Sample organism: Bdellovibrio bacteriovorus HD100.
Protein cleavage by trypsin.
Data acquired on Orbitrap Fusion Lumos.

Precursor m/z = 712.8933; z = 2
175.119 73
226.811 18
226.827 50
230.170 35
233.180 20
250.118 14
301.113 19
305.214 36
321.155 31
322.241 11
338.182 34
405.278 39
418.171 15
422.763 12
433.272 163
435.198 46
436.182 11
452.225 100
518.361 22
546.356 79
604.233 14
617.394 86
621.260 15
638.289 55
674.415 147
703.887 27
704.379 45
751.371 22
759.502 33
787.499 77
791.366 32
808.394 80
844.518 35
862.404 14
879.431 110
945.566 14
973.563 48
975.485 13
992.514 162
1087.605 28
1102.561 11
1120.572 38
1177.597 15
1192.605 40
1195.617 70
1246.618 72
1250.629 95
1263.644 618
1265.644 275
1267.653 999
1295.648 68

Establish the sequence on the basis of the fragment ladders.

Precursor m/z 712.8933, charge 2+, neutral mass 1423.772 Da.

The y-ion series, read from the C-terminus, with a start of 19.018 (water plus a proton):
y1 175.119: +156.101 = R
y2 338.182: +163.063 = Y
y3 452.225: +114.043 = N
y 638.289: +186.064 = a gap that fits W, or A + D, or E + G (order open)
y 751.371: +113.082 = L/I
y 808.394: +57.023 = G
y 879.431: +71.037 = A
y 992.514: +113.083 = L/I
From the last y ion up to MH+: 432.27 = Q with the terminal +304.21

Starting from a proton (1.007), the b series reads from the N-terminus:
b1 433.272: +432.265 = Q with the terminal +304.21
b2 546.356: +113.084 = L/I
b3 617.394: +71.038 = A
b4 674.415: +57.021 = G
b5 787.499: +113.084 = L/I
b6 844.518: +57.019 = G
b7 973.563: +129.045 = E
b8 1087.605: +114.042 = N
Beyond the last b ion, up to the whole peptide (MH+, less water): 319.16 = a gap that fits R + Y (order open)

The assignment is [+304.2071]-QLAGIGENYR, and calculation gives its mass as 1423.774 Da. These steps cannot tell L from I.

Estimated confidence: confident
Assigned peaks:
175.119	y(1)
338.182	y(2)
452.225	y(3)
638.289	y(5)
751.371	y(6)
808.394	y(7)
879.431	y(8)
992.514	y(9)
433.272	b(1)
546.356	b(2)
617.394	b(3)
674.415	b(4)
787.499	b(5)
844.518	b(6)
973.563	b(7)
1087.605	b(8)
321.155	y(2)-NH3
435.198	y(3)-NH3
621.260	y(5)-NH3
791.366	y(7)-NH3
862.404	y(8)-NH3
975.485	y(9)-NH3
405.278	a(1)
518.361	a(2)
759.502	a(5)
945.566	a(7)
703.887	parent-H2O++
704.379	parent-NH3++
301.113	int(GEN)
305.214	cleaved tag